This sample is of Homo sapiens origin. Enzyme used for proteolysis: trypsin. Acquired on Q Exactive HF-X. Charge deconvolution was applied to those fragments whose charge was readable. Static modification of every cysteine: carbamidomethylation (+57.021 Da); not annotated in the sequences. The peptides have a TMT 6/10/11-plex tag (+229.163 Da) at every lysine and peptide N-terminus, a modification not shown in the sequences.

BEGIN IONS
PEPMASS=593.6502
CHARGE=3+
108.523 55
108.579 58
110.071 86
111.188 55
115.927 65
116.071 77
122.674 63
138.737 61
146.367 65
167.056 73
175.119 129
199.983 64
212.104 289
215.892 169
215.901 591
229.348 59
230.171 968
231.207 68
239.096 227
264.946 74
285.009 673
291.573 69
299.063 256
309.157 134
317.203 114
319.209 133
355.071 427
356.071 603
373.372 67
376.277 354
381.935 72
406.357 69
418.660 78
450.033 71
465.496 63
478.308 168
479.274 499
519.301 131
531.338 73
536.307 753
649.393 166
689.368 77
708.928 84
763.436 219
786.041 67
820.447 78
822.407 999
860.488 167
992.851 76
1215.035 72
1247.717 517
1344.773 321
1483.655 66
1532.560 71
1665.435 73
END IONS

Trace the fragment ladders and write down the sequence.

Given a precursor m/z of 593.6502 and a charge of 3+, the neutral mass equals 1777.929 Da.

Reading the y ions from the C-terminus, with water plus a proton (19.018) as the start:
y1 376.277: +357.259 = K(+229.16)
y2 536.307: +160.030 = C(+57.02)
y3 649.393: +113.086 = L/I
y4 763.436: +114.043 = N
y5 860.488: +97.052 = P
Beyond the last y ion, up to the whole peptide (MH+): 918.45 = unidentified residues

Start at 1.007 (a proton) and follow the b series from the N-terminus:
b1 317.203: +316.196 = S with the terminal +229.16
b3 519.301: +202.098 = tentatively T + T
b? 822.407: +303.106 = unidentified residues

From b 822.407, y 860.488 and the neutral mass: 97.05 = P

What the steps support is S<202.098><303.106>PPNLCK; they leave the rest open. Mass does not tell L from I, so L stands for either.

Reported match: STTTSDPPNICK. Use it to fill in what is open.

TT accounts for the 202.098 gap (calc. 202.095).
TSD accounts for the 303.106 gap (calc. 303.107).
Total: 1777.929 Da calculated, 1777.929 Da from the precursor.

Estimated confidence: 0.99
Peak identities: 230.171 [intact tag], 309.157 [internal PPN], 317.203 [b1], 376.277 [y1], 479.274 [y6++], 519.301 [b3], 536.307 [y2], 649.393 [y3], 689.368 [b5-H2O], 763.436 [y4], 822.407 [b6], 860.488 [y5]